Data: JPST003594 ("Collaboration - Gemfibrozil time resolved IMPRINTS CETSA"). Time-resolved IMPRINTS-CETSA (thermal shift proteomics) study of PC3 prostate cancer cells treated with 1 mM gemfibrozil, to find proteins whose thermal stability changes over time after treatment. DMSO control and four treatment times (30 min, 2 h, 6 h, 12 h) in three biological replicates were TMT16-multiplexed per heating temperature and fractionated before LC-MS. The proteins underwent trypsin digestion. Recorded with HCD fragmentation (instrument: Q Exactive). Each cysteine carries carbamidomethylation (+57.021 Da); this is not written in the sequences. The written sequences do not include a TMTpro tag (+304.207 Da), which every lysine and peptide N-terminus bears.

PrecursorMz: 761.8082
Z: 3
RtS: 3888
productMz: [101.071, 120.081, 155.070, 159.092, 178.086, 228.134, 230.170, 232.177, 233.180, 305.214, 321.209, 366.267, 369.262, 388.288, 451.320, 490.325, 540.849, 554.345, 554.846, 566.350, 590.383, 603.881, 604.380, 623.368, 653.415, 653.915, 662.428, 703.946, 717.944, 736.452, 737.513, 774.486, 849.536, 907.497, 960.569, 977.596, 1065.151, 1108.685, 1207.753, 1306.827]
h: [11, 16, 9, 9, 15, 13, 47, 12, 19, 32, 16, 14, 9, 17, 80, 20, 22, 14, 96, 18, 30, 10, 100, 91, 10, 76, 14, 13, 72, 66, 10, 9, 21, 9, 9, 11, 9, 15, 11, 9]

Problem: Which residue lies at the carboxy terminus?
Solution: That is lysine (K).

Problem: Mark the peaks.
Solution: 451.32 (y(1) +K); 566.35 (y(2) +D); 623.37 (y(3) +G); 736.45 (y(4) +L); 849.54 (y(5) +I); 977.60 (y(6) +Q); 737.51 (b(1) +K); 369.26 (b(1)^2+); 490.33 (b(3)^2+ +LE); 1108.69 (b(4) +E); 554.85 (b(4)^2+); 1207.75 (b(5) +V); 604.38 (b(5)^2+); 1306.83 (b(6) +V); 653.92 (b(6)^2+); 717.94 (b(7)^2+ +Q); 774.49 (b(8)^2+ +I); 960.57 (y(6)-17); 228.13 (internal VQ); 101.07 (imm(Q)); 305.21 (tag ion)

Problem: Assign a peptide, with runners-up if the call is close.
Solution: KLEEVVQILGDK
Confidence in the match: near certain
Not ruled out: none close